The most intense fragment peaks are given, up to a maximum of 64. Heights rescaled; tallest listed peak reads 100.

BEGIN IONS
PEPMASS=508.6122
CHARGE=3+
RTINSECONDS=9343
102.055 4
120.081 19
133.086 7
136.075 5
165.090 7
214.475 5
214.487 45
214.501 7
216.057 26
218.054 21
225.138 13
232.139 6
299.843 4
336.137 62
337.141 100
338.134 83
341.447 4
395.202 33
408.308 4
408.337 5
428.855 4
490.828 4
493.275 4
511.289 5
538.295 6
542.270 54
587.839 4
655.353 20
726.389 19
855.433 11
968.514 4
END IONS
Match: LGANSLLEALFYGR - 0.99
Calculated monoisotopic mass: 1522.8144 Da
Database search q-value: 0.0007
Protein: Succinate dehydrogenase flavoprotein subunit (NAMH_1053, B9L9Z4)
Protein positions: 384-397
Neutral mass: 1522.815 Da
Identified fragments: 102.06 is imm E; 120.08 is imm F; 136.08 is imm Y; 232.14 is y2; 395.20 is y3; 538.30 is b6-H2O; 542.27 is y4; 655.35 is y5; 726.39 is y6; 855.43 is y7; 968.51 is y8

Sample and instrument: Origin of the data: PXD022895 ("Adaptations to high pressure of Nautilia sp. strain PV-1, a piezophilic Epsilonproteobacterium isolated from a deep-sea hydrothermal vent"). The sample analysed here came from Nautilia sp. PV-1. Sample details: strain: PV-1; material: cells; genome: NZ_CP026530. The proteins underwent trypsin digestion. The mass spectrometer was Q Exactive HF.